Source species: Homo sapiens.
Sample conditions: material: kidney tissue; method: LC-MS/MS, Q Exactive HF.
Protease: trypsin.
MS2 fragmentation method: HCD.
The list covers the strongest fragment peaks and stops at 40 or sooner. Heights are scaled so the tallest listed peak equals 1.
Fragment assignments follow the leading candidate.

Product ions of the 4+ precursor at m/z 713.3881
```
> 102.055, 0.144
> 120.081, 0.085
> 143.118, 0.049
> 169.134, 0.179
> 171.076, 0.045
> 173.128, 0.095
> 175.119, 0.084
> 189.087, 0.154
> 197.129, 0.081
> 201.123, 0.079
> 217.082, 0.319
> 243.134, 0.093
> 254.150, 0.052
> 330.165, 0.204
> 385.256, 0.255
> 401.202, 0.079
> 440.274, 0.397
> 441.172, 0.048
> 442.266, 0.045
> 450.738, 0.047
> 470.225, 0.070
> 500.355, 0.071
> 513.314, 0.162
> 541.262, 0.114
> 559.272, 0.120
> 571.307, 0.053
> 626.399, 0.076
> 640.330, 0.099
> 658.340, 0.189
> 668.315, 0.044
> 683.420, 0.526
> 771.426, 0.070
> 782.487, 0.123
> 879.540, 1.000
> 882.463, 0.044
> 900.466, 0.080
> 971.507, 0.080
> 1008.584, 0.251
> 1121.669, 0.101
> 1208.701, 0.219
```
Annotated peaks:
m/z 102.055: imm E
m/z 169.134: int PV-28
m/z 173.128: int LS-28
m/z 175.119: y1
m/z 189.087: a2
m/z 197.129: int PV
m/z 201.123: int LS
m/z 217.082: b2
m/z 243.134: int EL
m/z 254.150: int PVG
m/z 330.165: b3
m/z 385.256: y3
m/z 401.202: b4
m/z 440.274: y8(2+)
m/z 470.225: b5-18
m/z 513.314: y4
m/z 541.262: b6-18
m/z 559.272: b6
m/z 626.399: y5
m/z 640.330: b7-18
m/z 658.340: b7
m/z 683.420: y6
m/z 771.426: b8
m/z 782.487: y7
m/z 879.540: y8
m/z 882.463: b9-18
m/z 900.466: b9
m/z 971.507: b10
m/z 1008.584: y9
m/z 1121.669: y10
m/z 1208.701: y11
Peptide call: SELASAVLEAVENNTLSIEPVGLQPIR as its M+1 isotope 90%
Molecular formula: C124H209N33O43; Monoisotopic mass: 2848.5182 Da; Explained intensity: 92%; Bonds covered: 18 of 26; Protein: Rab-3A-interacting protein (RAB3IP, Q96QF0); Species: Homo sapiens